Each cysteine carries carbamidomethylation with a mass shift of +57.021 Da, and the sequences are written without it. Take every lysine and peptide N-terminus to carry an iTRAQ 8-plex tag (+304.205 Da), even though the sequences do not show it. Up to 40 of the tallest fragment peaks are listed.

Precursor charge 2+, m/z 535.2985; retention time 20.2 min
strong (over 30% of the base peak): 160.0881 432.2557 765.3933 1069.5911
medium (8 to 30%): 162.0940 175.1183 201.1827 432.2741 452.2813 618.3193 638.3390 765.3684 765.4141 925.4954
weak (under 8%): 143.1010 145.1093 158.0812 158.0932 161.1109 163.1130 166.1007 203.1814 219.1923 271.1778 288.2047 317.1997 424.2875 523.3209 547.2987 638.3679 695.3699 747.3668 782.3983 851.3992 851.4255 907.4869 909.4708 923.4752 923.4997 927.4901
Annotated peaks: y(1)+ = 175.1183, y(2)+ = 288.2047, y(4)+ = 432.2557, y(6)+ = 618.3193, b(1)+ = 452.2813, b(2)+ = 523.3209, b(3)+ = 638.3390, b(4)+ = 695.3699, b(5)+ = 782.3983, y(1)-NH3+ = 158.0932, y(2)-NH3+ = 271.1778, a(1)+ = 424.2875, parent+ = 1069.5911
Call: FADGSIR
Estimated confidence: 0.99
Mods: only the fixed ones; Formula: C40[13C]7H76N13[15N]O14; Theoretical neutral mass: 1068.5871 Da; Error: -4.3 ppm; Matched intensity: 45%; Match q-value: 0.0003; Protein: Succinate dehydrogenase [ubiquinone] flavoprotein subunit, mitochondrial (Sdha, Q8K2B3); Position in protein: 501-507; Species: Mus musculus; Observed mass: 1068.582 Da; Stretches of unproven order: none

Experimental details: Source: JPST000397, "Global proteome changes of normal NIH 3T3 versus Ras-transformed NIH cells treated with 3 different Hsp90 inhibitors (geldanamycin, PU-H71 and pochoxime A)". Taxonomy: Mus musculus. Recorded for this sample: material: cultured fibroblast cells; time: 24 h treatment; medium: DMEM with 10% fetal bovine serum; mixed in run: normal NIH-3T3 and Ras-transformed NIH-3T3 cells treated with vehicle (DMSO), geldanamycin, PU-H71 or pochoxime A. Protease for the digest: trypsin. Instrument for these spectra: TripleTOF 5600.